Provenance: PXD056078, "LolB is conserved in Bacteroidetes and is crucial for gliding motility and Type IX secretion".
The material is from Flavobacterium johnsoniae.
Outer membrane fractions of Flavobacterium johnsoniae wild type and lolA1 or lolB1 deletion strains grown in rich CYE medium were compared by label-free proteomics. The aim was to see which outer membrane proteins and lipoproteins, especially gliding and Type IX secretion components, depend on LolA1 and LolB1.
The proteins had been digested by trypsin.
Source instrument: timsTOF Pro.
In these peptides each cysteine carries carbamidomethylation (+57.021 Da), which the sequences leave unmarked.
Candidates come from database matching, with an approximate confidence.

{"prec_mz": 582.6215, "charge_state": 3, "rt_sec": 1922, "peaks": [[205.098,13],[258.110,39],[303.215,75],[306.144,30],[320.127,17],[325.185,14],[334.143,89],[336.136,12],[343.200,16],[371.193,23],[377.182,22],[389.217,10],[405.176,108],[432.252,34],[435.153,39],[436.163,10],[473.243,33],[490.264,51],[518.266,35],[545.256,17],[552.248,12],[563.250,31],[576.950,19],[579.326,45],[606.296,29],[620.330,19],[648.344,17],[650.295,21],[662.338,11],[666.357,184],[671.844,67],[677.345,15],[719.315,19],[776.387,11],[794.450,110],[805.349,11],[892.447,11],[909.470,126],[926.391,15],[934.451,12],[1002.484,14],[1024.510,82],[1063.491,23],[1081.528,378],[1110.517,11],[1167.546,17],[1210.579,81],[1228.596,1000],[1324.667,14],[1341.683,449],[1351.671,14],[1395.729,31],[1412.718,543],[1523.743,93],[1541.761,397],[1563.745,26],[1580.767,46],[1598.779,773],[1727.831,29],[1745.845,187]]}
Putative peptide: FGEAIFGDDKSFEKR
Certainty: confident, 99%
PTMs: none
Theoretical neutral mass: 1744.8420 Da
Explained intensity: 92%
Bond coverage: 13 of 14
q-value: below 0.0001
Source protein: Small ribosomal subunit protein uS4 (rpsD, A5FN16)
Residues: 15-29
Precursor neutral mass: 1744.843 Da
Stretches of unproven order: K14-R15
Ions assigned: 303.215 is y2, 432.252 is y3, 579.326 is y4, 666.357 is y5, 794.450 is y6, 909.470 is y7, 1024.510 is y8, 1081.528 is y9, 1228.596 is y10, 1341.683 is y11, 1412.718 is y12, 1541.761 is y13, 1598.779 is y14, 205.098 is b2, 334.143 is b3, 405.176 is b4, 518.266 is b5, 1167.546 is b11, 648.344 is y5-H2O, 389.217 is y6-NH3++, 892.447 is y7-NH3, 1210.579 is y10-H2O, 606.296 is y10-NH3++, 1324.667 is y11-NH3, 662.338 is y11-H2O++, 1523.743 is y13-H2O, 1580.767 is y14-H2O, 1063.491 is b10-NH3, 306.144 is a3, 377.182 is a4, 490.264 is a5, 576.950 is precursor-NH3+++, 1745.845 is precursor, 258.110 is internal GEA, 320.127 is internal FGD, 371.193 is internal GEAI, 435.153 is internal FGDD